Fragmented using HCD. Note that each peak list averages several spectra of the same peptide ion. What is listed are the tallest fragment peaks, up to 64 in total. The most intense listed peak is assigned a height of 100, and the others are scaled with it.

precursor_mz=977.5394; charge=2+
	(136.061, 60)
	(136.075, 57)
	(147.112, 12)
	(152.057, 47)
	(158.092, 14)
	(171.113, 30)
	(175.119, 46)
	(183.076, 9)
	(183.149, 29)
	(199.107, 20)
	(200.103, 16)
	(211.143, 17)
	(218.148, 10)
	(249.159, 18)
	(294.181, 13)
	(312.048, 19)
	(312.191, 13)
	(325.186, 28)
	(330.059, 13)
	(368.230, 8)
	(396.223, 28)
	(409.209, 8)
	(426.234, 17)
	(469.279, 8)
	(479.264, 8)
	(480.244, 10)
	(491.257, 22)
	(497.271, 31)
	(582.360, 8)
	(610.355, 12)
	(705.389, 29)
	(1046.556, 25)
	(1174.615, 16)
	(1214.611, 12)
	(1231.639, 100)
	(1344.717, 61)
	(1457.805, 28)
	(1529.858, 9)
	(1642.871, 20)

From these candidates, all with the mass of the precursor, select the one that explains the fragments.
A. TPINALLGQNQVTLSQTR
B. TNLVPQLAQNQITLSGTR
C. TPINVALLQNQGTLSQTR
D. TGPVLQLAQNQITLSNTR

Choice A (TPINALLGQNQVTLSQTR).

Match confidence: secure, 99%
What each peak is: 158.092 y1-NH3, 171.113 a2, 175.119 y1, 183.149 int PI-CO, 199.107 b2, 211.143 int PI, 294.181 b3-H2O, 312.191 b3, 325.186 int PIN, 396.223 int PINA, 409.209 b4-NH3, 426.234 b4, 469.279 a5, 479.264 b5-H2O, 480.244 b5-NH3, 491.257 y4, 497.271 b5, 582.360 a6, 610.355 b6, 705.389 y6, 1046.556 y9, 1174.615 y10, 1214.611 y11-NH3, 1231.639 y11, 1344.717 y12, 1457.805 y13, 1642.871 y15